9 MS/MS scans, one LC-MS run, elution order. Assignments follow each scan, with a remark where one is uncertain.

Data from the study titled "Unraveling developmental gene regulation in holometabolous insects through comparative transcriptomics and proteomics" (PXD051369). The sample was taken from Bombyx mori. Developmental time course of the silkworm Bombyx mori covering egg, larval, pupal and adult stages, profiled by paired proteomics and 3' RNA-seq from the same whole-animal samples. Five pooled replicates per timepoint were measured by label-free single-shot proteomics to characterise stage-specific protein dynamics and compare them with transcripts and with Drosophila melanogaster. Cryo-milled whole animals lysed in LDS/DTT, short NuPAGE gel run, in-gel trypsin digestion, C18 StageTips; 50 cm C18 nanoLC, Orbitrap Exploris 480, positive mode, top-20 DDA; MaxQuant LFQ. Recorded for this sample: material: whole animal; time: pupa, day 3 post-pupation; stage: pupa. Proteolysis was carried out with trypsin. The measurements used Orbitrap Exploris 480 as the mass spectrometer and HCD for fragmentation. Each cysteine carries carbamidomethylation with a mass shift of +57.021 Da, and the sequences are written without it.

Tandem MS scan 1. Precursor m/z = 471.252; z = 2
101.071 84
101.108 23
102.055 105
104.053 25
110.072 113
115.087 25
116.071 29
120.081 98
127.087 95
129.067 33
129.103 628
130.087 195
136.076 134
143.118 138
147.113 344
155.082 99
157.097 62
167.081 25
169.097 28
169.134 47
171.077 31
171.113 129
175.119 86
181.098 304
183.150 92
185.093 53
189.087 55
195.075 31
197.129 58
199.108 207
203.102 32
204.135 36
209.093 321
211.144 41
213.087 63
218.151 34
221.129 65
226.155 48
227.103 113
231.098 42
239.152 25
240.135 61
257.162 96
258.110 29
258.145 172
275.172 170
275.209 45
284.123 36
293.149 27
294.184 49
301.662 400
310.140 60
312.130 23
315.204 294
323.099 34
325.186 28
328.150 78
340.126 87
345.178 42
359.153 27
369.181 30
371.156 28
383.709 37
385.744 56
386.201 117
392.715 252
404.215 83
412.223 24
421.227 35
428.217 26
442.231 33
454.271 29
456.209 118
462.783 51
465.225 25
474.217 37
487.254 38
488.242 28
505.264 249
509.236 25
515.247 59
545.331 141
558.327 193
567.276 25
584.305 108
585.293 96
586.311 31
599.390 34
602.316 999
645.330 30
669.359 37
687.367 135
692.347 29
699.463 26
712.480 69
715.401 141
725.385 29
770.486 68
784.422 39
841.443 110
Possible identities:
1. EPLPTEQK - 0.95
Fragment annotation:
- 101.071: imm(Q)
- 101.108: imm(K)
- 102.055: a1
- 129.103: y1-H2O
- 130.087: y1-NH3
- 147.113: y1
- 183.150: internal-PL-CO
- 199.108: a2
- 203.102: internal-TE-CO
- 209.093: b2-H2O
- 211.144: internal-PL
- 213.087: internal-TE-H2O
- 227.103: b2
- 231.098: internal-TE
- 257.162: y2-H2O
- 258.110: internal-EQ
- 258.145: y2-NH3
- 275.172: y2
- 293.149: y5-NH3++
- 301.662: y5++
- 310.140: internal-PTE-H2O
- 328.150: internal-PTE
- 386.201: y3-H2O
- 404.215: y3
- 456.209: internal-PTEQ
- 487.254: y4-H2O
- 488.242: y4-NH3
- 505.264: y4
- 584.305: y5-H2O
- 585.293: y5-NH3
- 602.316: y5
- 715.401: y6

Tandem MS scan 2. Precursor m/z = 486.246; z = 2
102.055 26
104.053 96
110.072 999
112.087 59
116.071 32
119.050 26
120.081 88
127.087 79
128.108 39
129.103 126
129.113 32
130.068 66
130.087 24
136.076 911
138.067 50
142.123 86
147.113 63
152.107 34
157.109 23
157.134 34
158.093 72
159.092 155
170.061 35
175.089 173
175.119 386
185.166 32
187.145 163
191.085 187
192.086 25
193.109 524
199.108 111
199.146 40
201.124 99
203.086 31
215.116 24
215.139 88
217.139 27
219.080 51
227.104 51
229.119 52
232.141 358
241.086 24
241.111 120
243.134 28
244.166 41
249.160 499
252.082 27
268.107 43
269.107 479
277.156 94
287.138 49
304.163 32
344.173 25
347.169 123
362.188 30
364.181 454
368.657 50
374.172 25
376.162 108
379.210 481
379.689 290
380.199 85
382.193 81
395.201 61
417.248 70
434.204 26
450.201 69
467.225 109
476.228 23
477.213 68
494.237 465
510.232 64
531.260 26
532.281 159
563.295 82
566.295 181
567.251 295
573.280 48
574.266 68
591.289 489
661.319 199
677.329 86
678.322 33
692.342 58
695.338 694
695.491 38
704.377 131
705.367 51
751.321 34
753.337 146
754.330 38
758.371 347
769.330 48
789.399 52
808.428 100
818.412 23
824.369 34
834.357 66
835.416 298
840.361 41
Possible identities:
1. YIEVYER - 0.95
Fragment annotation:
- 102.055: imm(E)
- 112.087: imm(R-NH3)
- 129.113: imm(R)
- 136.076: imm(Y)
- 157.109: y1-H2O
- 158.093: y1-NH3
- 175.119: y1
- 249.160: a2
- 277.156: b2
- 287.138: y2-NH3
- 304.163: y2
- 450.201: y3-NH3
- 467.225: y3
- 566.295: y4
- 677.329: y5-H2O
- 695.338: y5
- 808.428: y6

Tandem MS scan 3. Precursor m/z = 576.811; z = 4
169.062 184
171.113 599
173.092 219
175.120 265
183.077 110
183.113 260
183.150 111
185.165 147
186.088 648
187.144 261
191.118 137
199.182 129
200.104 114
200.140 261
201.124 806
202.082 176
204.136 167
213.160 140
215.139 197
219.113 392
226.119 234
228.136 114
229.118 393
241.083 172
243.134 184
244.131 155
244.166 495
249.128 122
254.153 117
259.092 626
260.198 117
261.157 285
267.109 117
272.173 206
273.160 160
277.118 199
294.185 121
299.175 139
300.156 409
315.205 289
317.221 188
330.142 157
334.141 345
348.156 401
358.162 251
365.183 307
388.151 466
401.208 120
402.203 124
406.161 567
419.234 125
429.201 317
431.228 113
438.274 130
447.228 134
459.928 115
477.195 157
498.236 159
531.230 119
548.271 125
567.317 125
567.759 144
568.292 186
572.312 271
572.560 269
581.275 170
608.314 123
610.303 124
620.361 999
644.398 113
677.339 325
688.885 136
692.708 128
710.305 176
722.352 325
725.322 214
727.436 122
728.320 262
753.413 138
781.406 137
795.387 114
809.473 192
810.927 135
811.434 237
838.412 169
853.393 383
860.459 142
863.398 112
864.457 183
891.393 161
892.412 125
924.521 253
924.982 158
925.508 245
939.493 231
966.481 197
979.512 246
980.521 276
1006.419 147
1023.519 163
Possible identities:
1. EVKVEVDEHPRPQTTLEGLK - 0.90
Fragment annotation:
- 201.124: a2
- 229.118: b2
- 260.198: y2
- 317.221: y3
- 438.274: b4-H2O
- 567.317: b5-H2O
- 568.292: b5-NH3
- 572.312: prec-H2O++++
- 572.560: prec-NH3++++
- 620.361: y11++
- 688.885: y12++
- 692.708: y18+++
- 753.413: y13++
- 781.406: b7-H2O
- 810.927: y14++
- 811.434: y14++ M+1
- 860.459: y15++
- 864.457: b15-H2O++
- 924.982: y16++

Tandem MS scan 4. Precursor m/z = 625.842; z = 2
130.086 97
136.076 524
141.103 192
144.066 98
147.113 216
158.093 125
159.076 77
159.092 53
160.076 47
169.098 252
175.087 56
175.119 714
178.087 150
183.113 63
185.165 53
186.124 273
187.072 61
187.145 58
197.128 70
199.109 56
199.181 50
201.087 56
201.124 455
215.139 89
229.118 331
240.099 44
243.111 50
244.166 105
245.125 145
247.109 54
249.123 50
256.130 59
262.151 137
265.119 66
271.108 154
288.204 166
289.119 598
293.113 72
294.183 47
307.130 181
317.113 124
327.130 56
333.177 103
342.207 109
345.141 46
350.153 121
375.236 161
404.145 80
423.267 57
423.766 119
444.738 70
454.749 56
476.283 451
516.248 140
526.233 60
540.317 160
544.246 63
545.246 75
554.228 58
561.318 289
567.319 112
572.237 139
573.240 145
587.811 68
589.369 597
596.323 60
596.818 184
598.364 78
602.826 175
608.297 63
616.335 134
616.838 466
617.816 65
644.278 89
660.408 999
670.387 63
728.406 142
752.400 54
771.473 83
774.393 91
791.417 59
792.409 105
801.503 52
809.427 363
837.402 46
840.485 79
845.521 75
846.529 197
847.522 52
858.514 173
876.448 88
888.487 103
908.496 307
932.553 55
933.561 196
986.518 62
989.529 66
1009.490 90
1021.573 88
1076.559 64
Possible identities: no peptide assigned

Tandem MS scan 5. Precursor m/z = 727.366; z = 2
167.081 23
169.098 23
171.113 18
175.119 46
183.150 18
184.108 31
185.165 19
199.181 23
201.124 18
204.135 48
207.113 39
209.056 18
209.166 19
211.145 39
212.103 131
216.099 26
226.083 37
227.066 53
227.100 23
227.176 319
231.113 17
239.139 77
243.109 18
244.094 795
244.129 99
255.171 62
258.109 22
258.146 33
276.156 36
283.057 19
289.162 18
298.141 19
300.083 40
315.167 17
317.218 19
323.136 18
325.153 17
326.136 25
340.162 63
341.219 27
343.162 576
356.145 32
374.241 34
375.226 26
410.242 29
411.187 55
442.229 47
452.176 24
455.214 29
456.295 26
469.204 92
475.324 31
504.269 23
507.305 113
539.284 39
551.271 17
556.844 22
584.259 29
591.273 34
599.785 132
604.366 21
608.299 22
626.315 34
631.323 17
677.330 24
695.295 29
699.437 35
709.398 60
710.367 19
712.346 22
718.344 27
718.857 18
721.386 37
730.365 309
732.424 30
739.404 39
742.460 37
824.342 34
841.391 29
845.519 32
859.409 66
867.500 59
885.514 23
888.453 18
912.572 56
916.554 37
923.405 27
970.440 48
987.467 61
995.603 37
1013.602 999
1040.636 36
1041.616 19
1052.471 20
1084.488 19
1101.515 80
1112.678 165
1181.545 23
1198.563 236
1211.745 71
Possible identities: unknown
Several fragments fit a peptide of similar m/z: DQVVPALQESLKK, 2+, precursor 727.92. Ions: b2 244.094, b3 343.162, b4 442.229, y4 475.324, b5 539.284, y5 604.366, y6 732.424, y9 1013.602

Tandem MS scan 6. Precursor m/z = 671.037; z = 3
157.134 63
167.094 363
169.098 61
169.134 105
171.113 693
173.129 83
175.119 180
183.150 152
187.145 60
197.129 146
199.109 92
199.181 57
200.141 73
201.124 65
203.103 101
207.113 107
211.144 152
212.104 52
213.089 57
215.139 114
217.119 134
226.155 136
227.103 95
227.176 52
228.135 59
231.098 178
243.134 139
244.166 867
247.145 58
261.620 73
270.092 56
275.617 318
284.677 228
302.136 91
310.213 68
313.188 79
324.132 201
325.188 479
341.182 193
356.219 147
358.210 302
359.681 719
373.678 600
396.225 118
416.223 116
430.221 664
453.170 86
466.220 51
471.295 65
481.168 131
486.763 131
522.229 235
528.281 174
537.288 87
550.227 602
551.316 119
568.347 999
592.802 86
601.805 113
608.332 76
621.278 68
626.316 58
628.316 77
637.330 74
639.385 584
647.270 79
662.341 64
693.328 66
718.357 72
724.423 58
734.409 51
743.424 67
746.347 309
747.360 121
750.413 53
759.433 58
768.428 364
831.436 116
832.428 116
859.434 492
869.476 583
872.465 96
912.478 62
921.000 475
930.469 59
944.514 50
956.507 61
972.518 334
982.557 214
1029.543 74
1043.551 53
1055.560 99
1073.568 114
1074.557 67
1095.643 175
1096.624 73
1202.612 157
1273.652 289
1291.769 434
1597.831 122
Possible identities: unknown

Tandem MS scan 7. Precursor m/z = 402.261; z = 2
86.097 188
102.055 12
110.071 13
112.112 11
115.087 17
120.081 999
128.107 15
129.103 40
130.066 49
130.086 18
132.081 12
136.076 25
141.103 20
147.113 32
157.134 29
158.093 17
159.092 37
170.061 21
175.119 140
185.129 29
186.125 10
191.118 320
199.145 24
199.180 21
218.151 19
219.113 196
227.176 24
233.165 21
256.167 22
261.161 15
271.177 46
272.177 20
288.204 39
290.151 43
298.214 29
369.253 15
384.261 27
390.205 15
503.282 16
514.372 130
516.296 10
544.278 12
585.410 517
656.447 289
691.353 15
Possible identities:
1. FAALLLR - 0.80
Fragment annotation:
- 86.097: imm(L/I)
- 120.081: imm(F)
- 157.134: internal-AL-CO
- 158.093: y1-NH3
- 175.119: y1
- 185.129: internal-AL
- 191.118: a2
- 199.180: internal-LL-CO
- 219.113: b2
- 227.176: internal-LL
- 256.167: internal-AAL
- 271.177: y2-NH3
- 288.204: y2
- 290.151: b3
- 298.214: internal-ALL
- 369.253: internal-AALL
- 384.261: y3-NH3
- 514.372: y4
- 585.410: y5
- 656.447: y6

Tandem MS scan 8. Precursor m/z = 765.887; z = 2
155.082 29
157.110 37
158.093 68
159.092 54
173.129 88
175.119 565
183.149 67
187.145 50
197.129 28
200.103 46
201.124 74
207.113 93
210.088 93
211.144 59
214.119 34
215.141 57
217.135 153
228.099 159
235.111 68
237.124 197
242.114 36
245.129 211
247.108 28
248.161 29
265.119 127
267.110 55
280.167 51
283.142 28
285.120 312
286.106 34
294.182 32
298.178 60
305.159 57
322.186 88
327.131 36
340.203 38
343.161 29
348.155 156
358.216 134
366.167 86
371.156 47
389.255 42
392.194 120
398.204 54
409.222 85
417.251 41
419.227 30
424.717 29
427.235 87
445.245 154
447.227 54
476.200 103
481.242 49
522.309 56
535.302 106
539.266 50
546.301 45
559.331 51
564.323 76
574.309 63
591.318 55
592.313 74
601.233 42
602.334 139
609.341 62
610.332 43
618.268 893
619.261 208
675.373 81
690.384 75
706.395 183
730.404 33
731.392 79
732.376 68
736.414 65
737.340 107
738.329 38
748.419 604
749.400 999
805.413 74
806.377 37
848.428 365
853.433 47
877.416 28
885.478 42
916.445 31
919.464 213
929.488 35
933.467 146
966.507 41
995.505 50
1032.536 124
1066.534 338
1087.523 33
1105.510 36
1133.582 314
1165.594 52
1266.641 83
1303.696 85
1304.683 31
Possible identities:
1. TYTVFAPTDAAFAR - 0.90
Fragment annotation:
- 157.110: y1-H2O
- 158.093: y1-NH3
- 175.119: y1
- 237.124: a2
- 247.108: b2-H2O
- 265.119: b2
- 348.155: b3-H2O
- 366.167: b3
- 419.227: internal-TVFA
- 424.717: y8++
- 447.227: b4-H2O
- 535.302: y5
- 848.428: y8
- 919.464: y9
- 1066.534: y10
- 1165.594: y11
- 1266.641: y12

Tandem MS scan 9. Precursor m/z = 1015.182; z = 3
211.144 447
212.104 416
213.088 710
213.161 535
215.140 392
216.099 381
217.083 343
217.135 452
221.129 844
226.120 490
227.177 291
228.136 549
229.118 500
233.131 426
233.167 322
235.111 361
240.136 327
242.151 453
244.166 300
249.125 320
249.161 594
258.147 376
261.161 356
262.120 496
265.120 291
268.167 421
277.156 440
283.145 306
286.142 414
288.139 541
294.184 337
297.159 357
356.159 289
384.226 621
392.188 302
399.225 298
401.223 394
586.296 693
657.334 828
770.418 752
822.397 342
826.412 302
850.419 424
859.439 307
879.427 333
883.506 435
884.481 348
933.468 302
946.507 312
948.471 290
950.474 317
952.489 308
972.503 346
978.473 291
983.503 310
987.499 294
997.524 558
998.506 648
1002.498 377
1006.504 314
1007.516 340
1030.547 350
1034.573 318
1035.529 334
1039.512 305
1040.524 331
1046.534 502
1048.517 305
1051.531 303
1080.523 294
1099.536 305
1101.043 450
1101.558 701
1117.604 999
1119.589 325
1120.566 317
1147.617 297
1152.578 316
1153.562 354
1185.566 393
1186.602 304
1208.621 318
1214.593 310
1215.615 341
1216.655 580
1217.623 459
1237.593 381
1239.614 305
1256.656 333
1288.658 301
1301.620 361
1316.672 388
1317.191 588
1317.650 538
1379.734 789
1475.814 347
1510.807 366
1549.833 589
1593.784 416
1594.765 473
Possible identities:
1. GPSGLGFNIVGGEDGHGIYVSFLLAGGPAER - 0.90
Fragment annotation:
- 586.296: y6
- 657.334: y7
- 770.418: y8
- 826.412: b9-NH3
- 883.506: y9
- 1039.512: b12-NH3
- 1051.531: y21++
- 1101.043: y22++
- 1117.604: y11
- 1214.593: y24++
- 1216.655: y12
- 1316.672: y26++
- 1379.734: y13
- 1475.814: y14-NH3
- 1549.833: y15